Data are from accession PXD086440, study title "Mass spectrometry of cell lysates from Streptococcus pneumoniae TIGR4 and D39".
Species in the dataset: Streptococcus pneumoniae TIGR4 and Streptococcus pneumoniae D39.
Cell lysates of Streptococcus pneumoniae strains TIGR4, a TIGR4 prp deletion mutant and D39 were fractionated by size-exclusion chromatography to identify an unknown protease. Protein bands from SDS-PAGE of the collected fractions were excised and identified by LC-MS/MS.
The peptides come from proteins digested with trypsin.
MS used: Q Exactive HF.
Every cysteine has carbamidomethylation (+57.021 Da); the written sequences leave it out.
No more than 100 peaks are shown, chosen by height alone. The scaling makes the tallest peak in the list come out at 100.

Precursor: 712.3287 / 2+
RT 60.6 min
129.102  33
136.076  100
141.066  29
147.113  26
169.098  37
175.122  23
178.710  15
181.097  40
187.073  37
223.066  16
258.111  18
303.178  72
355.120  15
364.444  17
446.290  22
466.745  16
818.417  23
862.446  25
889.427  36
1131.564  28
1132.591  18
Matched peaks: 147.113: y1 +K | 446.290: y3 +WL | 818.417: y6 +ENE | 889.427: y7 +A | 187.073: b2 +AD | 258.111: b3 +A | 129.102: y1-H2O | 355.120: b4-NH3 | 136.076: imm(Y)
Best match: ADANYAENEWLK
How sure: weak
Other possibilities: ADANYAENEWIK (weak)
Leucine and isoleucine cannot be told apart here.